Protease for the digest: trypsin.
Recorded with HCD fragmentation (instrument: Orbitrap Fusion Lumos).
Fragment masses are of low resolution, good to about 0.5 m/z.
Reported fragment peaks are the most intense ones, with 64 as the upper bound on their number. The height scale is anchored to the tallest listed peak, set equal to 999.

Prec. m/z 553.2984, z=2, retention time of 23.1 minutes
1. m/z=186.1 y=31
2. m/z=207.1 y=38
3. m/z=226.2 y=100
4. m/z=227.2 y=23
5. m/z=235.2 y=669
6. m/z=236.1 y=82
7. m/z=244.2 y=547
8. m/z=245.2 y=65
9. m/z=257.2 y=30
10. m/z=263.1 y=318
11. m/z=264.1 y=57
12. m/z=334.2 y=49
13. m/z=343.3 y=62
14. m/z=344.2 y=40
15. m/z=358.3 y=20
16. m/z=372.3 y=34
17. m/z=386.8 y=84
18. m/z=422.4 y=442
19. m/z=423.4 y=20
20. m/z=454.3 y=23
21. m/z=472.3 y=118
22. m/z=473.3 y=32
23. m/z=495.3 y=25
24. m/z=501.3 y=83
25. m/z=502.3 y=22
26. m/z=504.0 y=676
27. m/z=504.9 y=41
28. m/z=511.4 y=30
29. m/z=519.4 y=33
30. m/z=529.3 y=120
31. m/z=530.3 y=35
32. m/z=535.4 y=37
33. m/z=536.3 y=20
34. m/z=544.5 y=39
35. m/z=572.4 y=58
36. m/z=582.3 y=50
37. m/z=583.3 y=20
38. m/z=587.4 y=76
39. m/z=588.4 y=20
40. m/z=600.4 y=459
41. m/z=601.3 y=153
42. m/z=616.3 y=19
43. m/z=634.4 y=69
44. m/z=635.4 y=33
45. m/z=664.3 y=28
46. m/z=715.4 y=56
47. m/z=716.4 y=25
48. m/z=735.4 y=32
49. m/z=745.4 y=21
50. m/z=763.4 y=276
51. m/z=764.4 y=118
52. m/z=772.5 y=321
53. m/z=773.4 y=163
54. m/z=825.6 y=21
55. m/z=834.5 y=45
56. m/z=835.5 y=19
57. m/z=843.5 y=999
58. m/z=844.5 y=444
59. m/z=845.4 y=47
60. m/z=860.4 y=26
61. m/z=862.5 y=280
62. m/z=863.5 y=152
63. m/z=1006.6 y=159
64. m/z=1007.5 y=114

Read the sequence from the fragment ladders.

With a charge of 2+, the precursor at m/z 553.2984 amounts to 1104.582 Da as a neutral molecule.

Reading the y ions from the C-terminus, with water plus a proton (19.018) as the start:
y2 244.2: +225.2 = a gap, perhaps K/Q + P
y3 343.3: +99.1 = V
y4 472.3: +129.0 = E
y5 587.4: +115.1 = D
y6 715.4: +128.0 = K/Q
y7 772.5: +57.1 = G
y8 843.5: +71.0 = A
y9 1006.6: +163.1 = Y
Last y -> MH+ (whole peptide): 99.0 = V

b-ion series, N-terminus onward, starting at 1.007 (a proton):
b2 263.1: +262.1 = a gap, perhaps D + F, or D + M(+15.99), or M + M, or V + Y
b3 334.2: +71.1 = A
b5 519.4: +185.2 = a gap, perhaps A + N, or G + K/Q
b6 634.4: +115.0 = D
b7 763.4: +129.0 = E
b8 862.5: +99.1 = V
From the last b ion up to MH+ less water: 225.1 = a gap, perhaps K/Q + P

That gives VYAG(K/Q)DEV[225.2]; these steps do not settle the rest.

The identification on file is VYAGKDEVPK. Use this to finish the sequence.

PK weighs 225.148, for the gap of 225.2.
Calculated mass 1104.582 Da; observed 1104.582 Da.

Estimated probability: 99%
Interpreted peaks: 843.5 y8 | 504.0 y9^2+ | 235.2 a2 | 244.2 y2 | 844.5 y8 M+1 | 422.4 y8^2+ | 772.5 y7 | 263.1 b2 | 862.5 b8 | 763.4 b7 | 773.4 y7 M+1 | 1006.6 y9 | 863.5 b8 M+1 | 764.4 b7 M+1 | 472.3 y4 | 1007.5 y9 M+1 | 226.2 y2-18 | 386.8 y7^2+ | 501.3 b5-18 | 587.4 y5 | 634.4 b6 | 343.3 y3 | 715.4 y6 | 334.2 b3 | 834.5 a8 | 544.5 prec-18^2+ | 635.4 b6 M+1 | 519.4 b5 | 735.4 a7 | 473.3 y4 M+1 | 716.4 y6 M+1 | 454.3 y4-18 | 745.4 b7-18 | 825.6 y8-18 | 358.3 y6^2+ | 588.4 y5 M+1 | 616.3 b6-18